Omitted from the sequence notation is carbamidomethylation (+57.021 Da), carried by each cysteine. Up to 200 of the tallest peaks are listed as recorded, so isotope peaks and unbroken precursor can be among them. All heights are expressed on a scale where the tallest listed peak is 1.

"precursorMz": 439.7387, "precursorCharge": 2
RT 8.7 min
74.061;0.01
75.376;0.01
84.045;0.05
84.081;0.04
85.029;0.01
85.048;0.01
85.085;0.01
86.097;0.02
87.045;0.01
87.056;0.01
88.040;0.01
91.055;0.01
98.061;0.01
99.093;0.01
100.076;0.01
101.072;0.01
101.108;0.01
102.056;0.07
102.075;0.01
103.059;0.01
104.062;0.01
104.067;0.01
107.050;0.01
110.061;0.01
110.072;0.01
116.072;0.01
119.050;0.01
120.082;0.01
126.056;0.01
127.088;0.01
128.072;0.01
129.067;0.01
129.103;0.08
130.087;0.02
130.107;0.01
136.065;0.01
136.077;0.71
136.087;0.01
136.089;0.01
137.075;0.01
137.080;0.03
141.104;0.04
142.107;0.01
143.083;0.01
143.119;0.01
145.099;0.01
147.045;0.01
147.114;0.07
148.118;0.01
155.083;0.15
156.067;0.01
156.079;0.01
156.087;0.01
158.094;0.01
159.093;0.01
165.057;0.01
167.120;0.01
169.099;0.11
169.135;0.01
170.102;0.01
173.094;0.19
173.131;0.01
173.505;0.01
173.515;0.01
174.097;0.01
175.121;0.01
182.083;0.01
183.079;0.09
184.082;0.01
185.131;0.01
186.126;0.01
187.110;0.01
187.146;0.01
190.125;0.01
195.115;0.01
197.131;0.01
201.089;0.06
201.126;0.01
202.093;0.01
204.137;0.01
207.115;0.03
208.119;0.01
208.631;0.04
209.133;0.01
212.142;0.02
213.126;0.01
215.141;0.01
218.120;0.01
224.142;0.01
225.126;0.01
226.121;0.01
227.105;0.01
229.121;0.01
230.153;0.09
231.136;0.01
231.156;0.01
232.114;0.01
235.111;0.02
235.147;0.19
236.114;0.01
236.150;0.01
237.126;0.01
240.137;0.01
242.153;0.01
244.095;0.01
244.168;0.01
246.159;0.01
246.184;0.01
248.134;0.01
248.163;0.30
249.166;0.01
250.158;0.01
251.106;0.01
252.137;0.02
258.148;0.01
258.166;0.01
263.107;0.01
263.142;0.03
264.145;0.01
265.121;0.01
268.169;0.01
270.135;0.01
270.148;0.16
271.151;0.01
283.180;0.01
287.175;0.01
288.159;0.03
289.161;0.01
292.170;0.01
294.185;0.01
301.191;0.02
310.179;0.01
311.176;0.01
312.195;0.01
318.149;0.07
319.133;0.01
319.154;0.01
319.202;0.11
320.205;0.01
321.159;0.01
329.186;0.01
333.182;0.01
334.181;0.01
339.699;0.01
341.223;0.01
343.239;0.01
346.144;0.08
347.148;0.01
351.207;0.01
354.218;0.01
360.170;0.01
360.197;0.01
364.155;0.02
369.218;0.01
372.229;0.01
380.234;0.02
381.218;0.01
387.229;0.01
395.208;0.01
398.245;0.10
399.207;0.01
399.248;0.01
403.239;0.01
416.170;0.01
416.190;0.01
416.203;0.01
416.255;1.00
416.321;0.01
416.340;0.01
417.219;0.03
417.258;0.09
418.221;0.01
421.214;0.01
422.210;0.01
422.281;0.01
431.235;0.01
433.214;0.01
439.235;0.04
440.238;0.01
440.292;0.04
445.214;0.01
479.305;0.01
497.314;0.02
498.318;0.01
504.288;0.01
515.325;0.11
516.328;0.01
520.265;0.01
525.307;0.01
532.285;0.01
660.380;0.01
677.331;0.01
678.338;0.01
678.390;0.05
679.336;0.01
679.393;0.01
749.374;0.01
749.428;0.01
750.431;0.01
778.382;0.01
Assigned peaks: y1 at 147.114; y2 at 248.163; y3 at 319.202; y4 at 416.255; y4++ at 208.631; y5 at 515.325; y5++ at 258.166; y6 at 678.390; y6++ at 339.699; y7 at 749.428; b2 at 201.089; b3 at 364.155; y1-H2O at 129.103; y1-NH3 at 130.087; y2-H2O at 230.153; y2-NH3 at 231.136; y3-H2O at 301.191; y4-H2O at 398.245; y5-H2O at 497.314; y6-H2O at 660.380; b2-H2O at 183.079; b3-H2O at 346.144; b4-H2O at 445.214; a1 at 102.056; a2 at 173.094; PA-CO internal at 141.104; PA internal at 169.099; VP-CO internal at 169.135; VP internal at 197.131; AY-CO internal at 207.115; AY internal at 235.111; YV-CO internal at 235.147; PAT-H2O internal at 252.137; YV internal at 263.142; VPA internal at 268.169; PAT internal at 270.148; AYV internal at 334.181; YVP internal at 360.197; VPAT internal at 369.218; AYVP internal at 431.235; Imm-T at 74.061; Imm-E-H2O at 84.045; Imm-K-NH3 at 84.081; Imm-K at 101.108; Imm-Y at 136.077; Imm-E-H2O 13C at 85.048; Imm-K-NH3 13C at 85.085; a1 13C at 103.059; y1-H2O 13C at 130.107; PA-CO internal 13C at 142.107; y1 13C at 148.118; PA internal 13C at 170.102; b2-H2O 13C at 184.082; b2 13C at 202.093; AY-CO internal 13C at 208.119; y4++ 13C at 209.133; y2-H2O 13C at 231.156; AY internal 13C at 236.114; YV-CO internal 13C at 236.150; y2 13C at 249.166; YV internal 13C at 264.145; PAT internal 13C at 271.151; y3 13C at 320.205; b3-H2O 13C at 347.148; y4-H2O 13C at 399.248; y5-H2O 13C at 498.318; y5 13C at 516.328; y6 13C at 679.393; y7 13C at 750.431
Sequence: EAYVPATK, probability 99%
Calculated mass: 877.4545 Da | Explained intensity: 81% | Bonds covered: 7 of 7

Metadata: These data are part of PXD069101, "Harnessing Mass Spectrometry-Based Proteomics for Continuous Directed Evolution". Sample source (organism): Saccharomyces cerevisiae. Conditions of this sample: method: nano C18 LC, Orbitrap Fusion DDA, label-free. Enzyme used for proteolysis: trypsin. Peptides were fragmented with HCD.